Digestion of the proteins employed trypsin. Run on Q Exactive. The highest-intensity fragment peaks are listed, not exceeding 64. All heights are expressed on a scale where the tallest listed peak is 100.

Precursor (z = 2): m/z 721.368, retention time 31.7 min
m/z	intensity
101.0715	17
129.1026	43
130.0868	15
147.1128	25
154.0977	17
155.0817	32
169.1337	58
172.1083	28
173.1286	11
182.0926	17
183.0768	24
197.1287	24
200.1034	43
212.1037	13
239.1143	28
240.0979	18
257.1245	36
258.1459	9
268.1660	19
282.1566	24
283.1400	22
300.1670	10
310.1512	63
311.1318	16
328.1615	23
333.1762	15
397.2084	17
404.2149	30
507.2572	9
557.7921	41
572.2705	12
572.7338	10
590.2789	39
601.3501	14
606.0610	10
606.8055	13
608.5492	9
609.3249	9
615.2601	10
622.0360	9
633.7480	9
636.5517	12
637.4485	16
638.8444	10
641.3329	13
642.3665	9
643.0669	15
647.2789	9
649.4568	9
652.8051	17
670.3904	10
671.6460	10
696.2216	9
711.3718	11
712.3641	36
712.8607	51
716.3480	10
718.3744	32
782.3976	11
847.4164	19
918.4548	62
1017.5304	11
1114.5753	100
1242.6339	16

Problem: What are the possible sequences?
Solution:
- QAGAPVAEKGEAGEK: secure

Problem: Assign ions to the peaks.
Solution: 1114.5753 y11+ | 310.1512 b4-H2O+ | 918.4548 y9+ | 169.1337 int PV-CO | 712.8607 precursor-NH3++ | 200.1034 b2+ | 129.1026 y1-H2O+ | 557.7921 y11++ | 590.2789 y6+ | 257.1245 b3+ | 712.3641 precursor-H2O++ | 718.3744 y7+ | 404.2149 y4+ | 239.1143 b3-H2O+ | 172.1083 a2+ | 147.1128 y1+ | 183.0768 b2-NH3+ | 197.1287 int PV | 328.1615 b4+ | 847.4164 y8+ | 268.1660 int APV | 240.0979 b3-NH3+ | 182.0926 b2-H2O+ | 101.0715 a1+ | 397.2084 int PVAE | 1242.6339 y13+ | 311.1318 b4-NH3+ | 130.0868 y1-NH3+ | 333.1762 y3+ | 572.2705 y6-H2O+ | 1017.5304 y10+ | 300.1670 a4+ | 258.1459 y2-H2O+ | 507.2572 b6-NH3+

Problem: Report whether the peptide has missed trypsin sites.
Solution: n = 1; after K9.

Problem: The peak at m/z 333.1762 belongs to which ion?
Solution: Peak m/z 333.1762 -> y3+: the last 3 residues (GEK), charge 1+.

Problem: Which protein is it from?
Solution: Transcription termination factor Rho (rho, I7G6F1), residues 133 to 147.